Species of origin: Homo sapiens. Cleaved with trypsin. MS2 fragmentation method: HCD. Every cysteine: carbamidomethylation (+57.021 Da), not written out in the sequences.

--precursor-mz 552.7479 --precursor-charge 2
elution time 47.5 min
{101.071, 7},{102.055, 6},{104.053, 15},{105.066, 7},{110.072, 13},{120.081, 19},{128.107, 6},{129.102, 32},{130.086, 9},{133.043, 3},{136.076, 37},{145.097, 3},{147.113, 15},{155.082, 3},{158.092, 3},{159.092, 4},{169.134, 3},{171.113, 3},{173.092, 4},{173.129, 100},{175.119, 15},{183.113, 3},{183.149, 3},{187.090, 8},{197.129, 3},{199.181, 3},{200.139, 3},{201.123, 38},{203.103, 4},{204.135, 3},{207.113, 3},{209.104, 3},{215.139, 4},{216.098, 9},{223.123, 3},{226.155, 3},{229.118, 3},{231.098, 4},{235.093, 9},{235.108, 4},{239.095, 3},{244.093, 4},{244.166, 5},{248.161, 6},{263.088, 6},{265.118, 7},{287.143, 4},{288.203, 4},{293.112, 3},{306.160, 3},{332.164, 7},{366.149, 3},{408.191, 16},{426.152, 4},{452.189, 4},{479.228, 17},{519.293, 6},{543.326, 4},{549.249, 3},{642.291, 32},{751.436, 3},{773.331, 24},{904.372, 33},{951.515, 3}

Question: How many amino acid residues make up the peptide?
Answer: The peptide has 9 residues.

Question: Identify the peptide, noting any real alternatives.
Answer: SIMMYACTK (high, 99%)

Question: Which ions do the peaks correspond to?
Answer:
  104.053 M immonium
  129.102 y1-H2O+
  130.086 y1-NH3+
  133.043 C(cam) immonium
  136.076 Y immonium
  147.113 y1+
  173.129 a2+
  183.113 b2-H2O+
  201.123 b2+
  207.113 int(YA-CO)
  235.093 int(MM-CO)
  235.108 int(YA)
  248.161 y2+
  263.088 int(MM)
  332.164 b3+
  366.149 int(MYA)
  408.191 y3+
  426.152 int(MMY)
  479.228 y4+
  642.291 y5+
  773.331 y6+
  904.372 y7+

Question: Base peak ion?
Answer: The peak at m/z 173.129 belongs to a2+, i.e. the first 2 residues (SI), charge 1+, minus CO.

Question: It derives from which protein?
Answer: DmX-like protein 1 (DMXL1, Q9Y485), residues 545 to 553.